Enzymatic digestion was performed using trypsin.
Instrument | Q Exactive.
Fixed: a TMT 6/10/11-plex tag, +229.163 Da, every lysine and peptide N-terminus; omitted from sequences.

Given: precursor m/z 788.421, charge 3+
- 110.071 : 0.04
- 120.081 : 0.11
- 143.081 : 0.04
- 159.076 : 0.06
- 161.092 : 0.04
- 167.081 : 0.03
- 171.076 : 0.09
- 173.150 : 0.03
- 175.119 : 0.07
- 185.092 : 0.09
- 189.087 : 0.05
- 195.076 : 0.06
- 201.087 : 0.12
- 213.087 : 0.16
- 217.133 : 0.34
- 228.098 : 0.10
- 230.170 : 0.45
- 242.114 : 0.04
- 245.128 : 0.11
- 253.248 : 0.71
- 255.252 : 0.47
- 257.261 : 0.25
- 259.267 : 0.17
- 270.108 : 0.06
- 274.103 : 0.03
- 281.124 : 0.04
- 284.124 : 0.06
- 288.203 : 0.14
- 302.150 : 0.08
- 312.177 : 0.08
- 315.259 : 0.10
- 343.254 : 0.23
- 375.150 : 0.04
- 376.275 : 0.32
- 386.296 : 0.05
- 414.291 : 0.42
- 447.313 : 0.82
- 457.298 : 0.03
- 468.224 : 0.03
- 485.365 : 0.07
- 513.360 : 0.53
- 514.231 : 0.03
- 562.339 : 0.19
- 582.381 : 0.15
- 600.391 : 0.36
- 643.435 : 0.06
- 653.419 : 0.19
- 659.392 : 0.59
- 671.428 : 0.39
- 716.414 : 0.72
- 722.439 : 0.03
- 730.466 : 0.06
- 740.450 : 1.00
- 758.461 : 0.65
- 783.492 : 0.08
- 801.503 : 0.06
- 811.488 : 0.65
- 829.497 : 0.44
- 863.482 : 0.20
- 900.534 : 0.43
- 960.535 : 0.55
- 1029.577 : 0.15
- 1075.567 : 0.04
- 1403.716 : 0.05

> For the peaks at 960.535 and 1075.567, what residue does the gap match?
A residue mass of 115.027, that of aspartate (D), matches the observed gap of 115.032.

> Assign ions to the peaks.
y1 (376.275), y2 (447.313), y3 (562.339), y4 (659.392), y5 (716.414), y6 (863.482), y7 (960.535), y8 (1075.567), b1 (343.254), b2 (414.291), b3 (513.360), b4 (600.391), b5 (671.428), b6 (758.461), b7 (829.497), b8 (900.534), b9 (1029.577), b13 (1403.716), b4-H2O (582.381), b5-H2O (653.419), b6-H2O (740.450), b7-H2O (811.488), a1 (315.259), a2 (386.296), a3 (485.365), a5 (643.435), a6 (730.466), a7 (801.503), AA internal (143.081), SA internal (159.076), TS-CO internal (161.092), TS-H2O internal (171.076), DP-CO internal (185.092), TS internal (189.087), AE internal (201.087), DP internal (213.087), PF-CO internal (217.133), PF internal (245.128), GPD internal (270.108), SAD internal (274.103), ADP internal (284.124), PFG internal (302.150), TSAD internal (375.150), PFGPD internal (514.231), immonium F (120.081), tag ion (230.170)

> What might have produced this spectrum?
LAVSASAAETSADPFGPDAK (prob. 0.99)